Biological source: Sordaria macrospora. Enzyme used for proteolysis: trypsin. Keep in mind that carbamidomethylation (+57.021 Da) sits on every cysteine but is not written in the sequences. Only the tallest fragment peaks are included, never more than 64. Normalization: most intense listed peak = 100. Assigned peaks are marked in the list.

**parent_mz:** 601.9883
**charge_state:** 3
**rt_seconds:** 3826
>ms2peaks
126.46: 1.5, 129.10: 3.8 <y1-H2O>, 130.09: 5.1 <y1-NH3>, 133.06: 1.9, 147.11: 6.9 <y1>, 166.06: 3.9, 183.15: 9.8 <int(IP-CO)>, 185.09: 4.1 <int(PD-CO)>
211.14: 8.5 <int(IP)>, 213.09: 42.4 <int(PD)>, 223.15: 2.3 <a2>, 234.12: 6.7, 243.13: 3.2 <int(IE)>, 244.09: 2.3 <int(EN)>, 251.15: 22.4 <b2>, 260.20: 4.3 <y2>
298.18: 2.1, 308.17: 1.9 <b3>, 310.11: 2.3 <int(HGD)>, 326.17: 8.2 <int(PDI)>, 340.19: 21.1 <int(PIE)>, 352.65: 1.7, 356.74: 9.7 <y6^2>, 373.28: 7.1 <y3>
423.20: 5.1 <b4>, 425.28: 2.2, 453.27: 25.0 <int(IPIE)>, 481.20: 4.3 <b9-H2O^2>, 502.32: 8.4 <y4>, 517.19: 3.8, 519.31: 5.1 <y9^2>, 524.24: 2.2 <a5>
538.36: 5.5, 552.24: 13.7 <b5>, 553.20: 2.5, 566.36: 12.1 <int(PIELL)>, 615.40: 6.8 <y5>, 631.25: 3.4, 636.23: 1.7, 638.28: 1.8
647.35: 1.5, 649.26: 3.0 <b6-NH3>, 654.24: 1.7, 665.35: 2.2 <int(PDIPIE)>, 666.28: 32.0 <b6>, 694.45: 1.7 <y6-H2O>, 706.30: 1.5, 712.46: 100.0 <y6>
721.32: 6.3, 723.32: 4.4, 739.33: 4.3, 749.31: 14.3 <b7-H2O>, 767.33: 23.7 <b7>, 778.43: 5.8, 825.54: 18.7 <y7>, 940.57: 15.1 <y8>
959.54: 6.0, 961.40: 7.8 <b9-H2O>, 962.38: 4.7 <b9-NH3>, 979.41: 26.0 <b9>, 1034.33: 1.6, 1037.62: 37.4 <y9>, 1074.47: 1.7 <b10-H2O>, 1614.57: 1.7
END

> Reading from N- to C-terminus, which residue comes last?
Lysine (K).

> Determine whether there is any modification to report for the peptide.
No, nothing to report.

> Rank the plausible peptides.
LHGDENTPDIPIELLK
Estimated confidence: firm